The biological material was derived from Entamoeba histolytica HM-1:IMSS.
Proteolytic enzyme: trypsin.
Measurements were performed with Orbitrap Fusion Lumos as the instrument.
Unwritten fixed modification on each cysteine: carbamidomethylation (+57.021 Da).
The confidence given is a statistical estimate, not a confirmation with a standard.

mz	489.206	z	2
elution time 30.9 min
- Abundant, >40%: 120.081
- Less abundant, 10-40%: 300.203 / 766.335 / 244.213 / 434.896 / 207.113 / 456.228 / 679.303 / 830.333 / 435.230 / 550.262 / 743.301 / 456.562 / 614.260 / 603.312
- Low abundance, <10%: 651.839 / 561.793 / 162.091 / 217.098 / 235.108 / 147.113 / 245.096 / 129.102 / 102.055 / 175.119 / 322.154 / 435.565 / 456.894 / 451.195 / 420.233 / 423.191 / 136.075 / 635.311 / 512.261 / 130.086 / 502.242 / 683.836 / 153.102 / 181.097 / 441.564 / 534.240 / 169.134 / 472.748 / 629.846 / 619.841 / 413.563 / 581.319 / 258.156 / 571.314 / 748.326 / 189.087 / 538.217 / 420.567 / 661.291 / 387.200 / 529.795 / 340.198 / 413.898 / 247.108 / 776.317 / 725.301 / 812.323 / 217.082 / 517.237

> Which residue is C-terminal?
That is arginine (R).

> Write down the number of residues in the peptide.
Its length is 7 residues.

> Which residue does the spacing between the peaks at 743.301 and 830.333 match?
Difference 87.032, in line with serine (S) (residue mass 87.032).

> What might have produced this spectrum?
- FSEYEM(+15.99)R (0.99)

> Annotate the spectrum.
m/z 120.081: imm. F
m/z 766.335: y6-CH4SO
m/z 207.113: a2
m/z 679.303: y5-CH4SO
m/z 830.333: y6
m/z 550.262: y4-CH4SO
m/z 743.301: y5
m/z 614.260: y4
m/z 217.098: b2-H2O
m/z 235.108: b2
m/z 102.055: imm. E
m/z 175.119: y1
m/z 322.154: y2
m/z 451.195: y3
m/z 136.075: imm. Y
m/z 258.156: y2-CH4SO
m/z 387.200: y3-CH4SO
m/z 812.323: y6-H2O

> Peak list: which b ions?
b2.

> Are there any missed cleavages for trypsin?
None present.

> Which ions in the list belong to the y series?
y1, y2, y3, y4, y5 and y6.

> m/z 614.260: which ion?
The ion y4 accounts for m/z 614.260: the last 4 residues (YEMR), charge 1+.